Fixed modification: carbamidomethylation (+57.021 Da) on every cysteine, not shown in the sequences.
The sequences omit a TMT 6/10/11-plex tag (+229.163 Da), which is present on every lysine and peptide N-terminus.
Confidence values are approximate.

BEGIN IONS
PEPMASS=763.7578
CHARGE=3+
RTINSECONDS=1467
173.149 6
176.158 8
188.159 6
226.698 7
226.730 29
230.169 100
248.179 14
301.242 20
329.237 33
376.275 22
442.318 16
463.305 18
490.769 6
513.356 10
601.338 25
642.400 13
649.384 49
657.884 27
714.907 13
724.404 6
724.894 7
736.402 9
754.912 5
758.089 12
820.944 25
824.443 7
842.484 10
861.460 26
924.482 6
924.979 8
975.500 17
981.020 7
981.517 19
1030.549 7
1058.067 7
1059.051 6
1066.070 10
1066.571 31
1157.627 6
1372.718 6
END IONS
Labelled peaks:
y1 376.275
y2 463.305
y3 649.384
y5 861.460
y6 975.500
y8^2 724.404
y10^2 824.443
y12^2 924.482
y13^2 981.020
b1 329.237
b2 442.318
b3 513.356
b4 642.400
b6 842.484
b8^2 657.884
b9^2 714.907
b11^2 820.944
b10-NH3^2 754.912
a1 301.242
p-NH3^3 758.089
tag ion 230.169
y8^2 13C 724.894
y12^2 13C 924.979
Candidate sequences:
1. VLAEAEKDNPDWSK | confident
Modified residues: only the fixed ones
Molecular formula: C94[13C]12H168N21[15N]3O31
Monoisotopic mass: 2288.2621 Da
Backbone bonds with an ion: 10 of 13
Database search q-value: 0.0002

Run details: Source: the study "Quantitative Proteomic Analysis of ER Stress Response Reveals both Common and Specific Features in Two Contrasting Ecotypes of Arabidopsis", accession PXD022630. Sample: Arabidopsis thaliana. The protease here was trypsin. The instrument in this experiment was Q Exactive; ions were fragmented by HCD.